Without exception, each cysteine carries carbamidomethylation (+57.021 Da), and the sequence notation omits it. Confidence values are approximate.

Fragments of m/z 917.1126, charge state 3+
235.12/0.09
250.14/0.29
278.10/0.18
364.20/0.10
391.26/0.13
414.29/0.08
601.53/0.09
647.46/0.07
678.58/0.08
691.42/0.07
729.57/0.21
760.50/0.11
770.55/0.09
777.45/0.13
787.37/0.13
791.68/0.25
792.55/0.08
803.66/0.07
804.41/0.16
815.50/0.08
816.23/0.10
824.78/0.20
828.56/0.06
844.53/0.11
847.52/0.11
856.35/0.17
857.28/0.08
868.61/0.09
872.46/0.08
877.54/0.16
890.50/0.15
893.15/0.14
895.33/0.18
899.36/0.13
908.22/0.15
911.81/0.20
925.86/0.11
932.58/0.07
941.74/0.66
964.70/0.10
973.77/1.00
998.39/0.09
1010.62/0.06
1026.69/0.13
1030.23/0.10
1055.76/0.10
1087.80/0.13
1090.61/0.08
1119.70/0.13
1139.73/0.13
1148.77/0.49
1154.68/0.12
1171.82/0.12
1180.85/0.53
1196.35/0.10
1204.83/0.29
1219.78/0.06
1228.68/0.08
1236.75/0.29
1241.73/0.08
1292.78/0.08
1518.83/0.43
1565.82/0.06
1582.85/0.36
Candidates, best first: {"NYLGENLPHEPEHEM(ox)VDKAELLR": "99%"}
Calculated mass: 2748.3177 Da
Precursor error: -0.6 ppm
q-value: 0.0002
Ion assignments:
973.77  y16++
1582.85  y13
1236.75  y21++
250.14  a2
729.57  y6
824.78  y21+++
278.10  b2
856.35  y14++
804.41  b7
391.26  b3
787.37  b7-NH3 or y20+++
847.52  y14-H2O++
844.53  y7
964.70  y16-H2O++
1030.23  y17++
601.53  y5
1090.61  y9
691.42  b6
1565.82  y13-NH3
1219.78  y10
1010.62  a9

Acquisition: Sample conditions: run type: fraction series; organism: Candidatus Nanohaloarchaeum antarcticus with Halorubrum lacusprofundi (enrichment co-culture); material: cells (whole cell protein extract); extract: SDS-PAGE gel slice, in-gel trypsin digest; fraction: gel slice 95-175 kDa. Protease: trypsin. Source instrument: Orbitrap Fusion Lumos. Fragment masses are of low resolution, good to about 0.5 m/z.